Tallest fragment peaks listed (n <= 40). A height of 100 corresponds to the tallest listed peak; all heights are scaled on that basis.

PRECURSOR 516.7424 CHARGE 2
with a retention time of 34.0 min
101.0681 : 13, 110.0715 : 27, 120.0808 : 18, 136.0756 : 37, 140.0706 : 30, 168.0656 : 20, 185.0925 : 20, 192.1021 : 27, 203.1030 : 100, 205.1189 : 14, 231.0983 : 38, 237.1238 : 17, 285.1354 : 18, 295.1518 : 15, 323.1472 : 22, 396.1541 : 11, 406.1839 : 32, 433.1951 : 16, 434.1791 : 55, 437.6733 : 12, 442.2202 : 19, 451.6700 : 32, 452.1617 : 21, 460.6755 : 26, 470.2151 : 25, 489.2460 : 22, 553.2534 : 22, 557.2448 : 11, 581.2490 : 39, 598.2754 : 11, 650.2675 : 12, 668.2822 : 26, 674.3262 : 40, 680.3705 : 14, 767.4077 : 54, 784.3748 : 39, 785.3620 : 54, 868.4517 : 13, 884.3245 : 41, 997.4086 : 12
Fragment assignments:
y2 205.12
y4 489.25
y7 674.33
b2 231.10
y8-18 784.37
y8-17 785.36
a2 203.10
internal GGAH 323.15
imm(H) 110.07
imm(F) 120.08
Peptide call: TEQGGAHFSV [90%]
Mods: none
Molecular formula: C44H65N13O16
Theoretical neutral mass: 1031.4672 Da
Precursor error: +2.9 ppm
Share of listed intensity explained: 35%
Protein: X-ray repair cross-complementing protein 5 (XRCC5, P13010)
Organism: Homo sapiens
Precursor neutral mass: 1031.470 Da

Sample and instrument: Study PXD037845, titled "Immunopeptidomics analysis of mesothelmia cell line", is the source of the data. The biological source of the sample is Homo sapiens. Digestion enzyme: none used. Acquired on Orbitrap Fusion.